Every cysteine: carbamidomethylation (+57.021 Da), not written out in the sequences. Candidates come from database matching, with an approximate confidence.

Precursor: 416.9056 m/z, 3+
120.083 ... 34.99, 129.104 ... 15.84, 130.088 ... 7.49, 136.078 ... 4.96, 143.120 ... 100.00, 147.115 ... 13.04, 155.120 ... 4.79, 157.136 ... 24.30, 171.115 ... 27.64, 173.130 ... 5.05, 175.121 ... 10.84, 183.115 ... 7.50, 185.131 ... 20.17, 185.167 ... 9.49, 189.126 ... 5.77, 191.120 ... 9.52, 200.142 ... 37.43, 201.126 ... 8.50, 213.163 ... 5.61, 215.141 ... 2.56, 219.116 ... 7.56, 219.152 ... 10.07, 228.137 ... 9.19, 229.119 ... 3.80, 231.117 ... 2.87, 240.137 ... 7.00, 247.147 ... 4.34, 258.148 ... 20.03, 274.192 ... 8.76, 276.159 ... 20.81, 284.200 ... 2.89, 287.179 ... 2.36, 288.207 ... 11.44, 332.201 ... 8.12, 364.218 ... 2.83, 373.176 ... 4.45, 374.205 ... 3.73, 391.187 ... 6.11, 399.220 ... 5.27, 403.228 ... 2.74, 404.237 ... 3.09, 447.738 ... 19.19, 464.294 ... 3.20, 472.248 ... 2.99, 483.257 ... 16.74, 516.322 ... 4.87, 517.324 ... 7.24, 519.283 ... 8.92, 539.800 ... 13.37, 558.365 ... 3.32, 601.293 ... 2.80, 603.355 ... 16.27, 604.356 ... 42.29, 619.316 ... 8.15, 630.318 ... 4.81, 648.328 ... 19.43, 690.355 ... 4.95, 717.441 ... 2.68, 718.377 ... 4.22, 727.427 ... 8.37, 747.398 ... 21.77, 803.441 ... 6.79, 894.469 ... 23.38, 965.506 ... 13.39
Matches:
1. AVLAFVEKDEK (confidence 0.99)
Modified residues: none
Formula: C57H93N13O18
Theoretical neutral mass: 1247.6762 Da
Precursor mass error: +15.0 ppm
Matched intensity: 66%
Cleavages seen: 9 of 10
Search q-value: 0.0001
Source protein: P-type Ca(2+) transporter (RAK27_13130, A0AAW9K151)
Species: Carnobacterium maltaromaticum
Neutral mass: 1247.695 Da
Fragment assignments:
* 147.115 = y1 +K
* 276.159 = y2 +E
* 391.187 = y3 +D
* 519.283 = y4 +K
* 648.328 = y5 +E
* 747.398 = y6 +V
* 374.205 = y6 2+
* 894.469 = y7 +F
* 447.738 = y7 2+
* 965.506 = y8 +A
* 483.257 = y8 2+
* 539.800 = y9 2+ +L
* 171.115 = b2 +AV
* 284.200 = b3 +L
* 129.104 = y1-H2O
* 130.088 = y1-NH3
* 258.148 = y2-H2O
* 373.176 = y3-H2O
* 630.318 = y5-H2O
* 143.120 = a2
* 157.136 = internal-LA-CO
* 185.131 = internal-LA
* 185.167 = internal-VL-CO
* 191.120 = internal-AF-CO
* 213.163 = internal-VL
* 219.116 = internal-AF
* 219.152 = internal-FV-CO
* 247.147 = internal-FV
* 332.201 = internal-LAF
* 472.248 = internal-VEKD
* 120.083 = imm. F

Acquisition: Recorded for this sample: material: bacterial cells; medium: meat simulation medium; time: exponential growth phase. The proteins had been digested by trypsin. The mass spectrometer used was Q Exactive HF-X, with HCD as the fragmentation method.